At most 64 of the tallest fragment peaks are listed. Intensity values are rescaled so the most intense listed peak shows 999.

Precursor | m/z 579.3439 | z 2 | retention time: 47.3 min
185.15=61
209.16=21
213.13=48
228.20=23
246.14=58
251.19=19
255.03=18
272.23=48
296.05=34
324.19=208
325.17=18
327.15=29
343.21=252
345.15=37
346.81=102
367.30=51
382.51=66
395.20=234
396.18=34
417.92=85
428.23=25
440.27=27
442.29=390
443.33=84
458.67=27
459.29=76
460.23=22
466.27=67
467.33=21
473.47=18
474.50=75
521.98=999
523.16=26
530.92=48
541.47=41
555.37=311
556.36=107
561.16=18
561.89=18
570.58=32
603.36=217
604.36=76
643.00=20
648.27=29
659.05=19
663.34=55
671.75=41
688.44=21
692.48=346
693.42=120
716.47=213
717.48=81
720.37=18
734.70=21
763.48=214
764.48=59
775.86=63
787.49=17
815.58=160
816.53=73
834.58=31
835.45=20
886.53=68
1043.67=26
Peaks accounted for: 272.23 (y2), 324.19 (b3), 343.21 (y3), 346.81 (y6++), 367.30 (a4), 395.20 (b4), 396.18 (b4 iso1), 417.92 (y8++), 442.29 (y4), 443.33 (y4 iso1), 466.27 (b5), 467.33 (b5 iso1), 474.50 (y9++), 521.98 (b10++), 555.37 (y5), 556.36 (y5 iso1), 603.36 (b6), 604.36 (b6 iso1), 688.44 (a7), 692.48 (y6), 693.42 (y6 iso1), 716.47 (b7), 717.48 (b7 iso1), 763.48 (y7), 764.48 (y7 iso1), 815.58 (b8), 834.58 (y8), 835.45 (y8 iso1), 886.53 (b9)
Ranked matches:
* [-17.0265]-QVLAAHLVARP, 99%
PTMs: cyclisation to pyroglutamate on the N-terminus
Calculated mass: 1156.6717 Da
Mass error: +1.4 ppm
Matched intensity: 80%
Protein match: Thioesterase (L860_02665, A0A9X5R1V0)
Species: Cutibacterium granulosum
Precursor neutral mass: 1156.673 Da
Residues whose order the peaks leave open: Q1-V2

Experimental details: The biological material was derived from Cutibacterium granulosum DSM 20700. Digestion protease: trypsin. Peptides were fragmented with CID and the spectra were recorded on Orbitrap Fusion Lumos. MS2 resolution: low (0.5 m/z tolerance).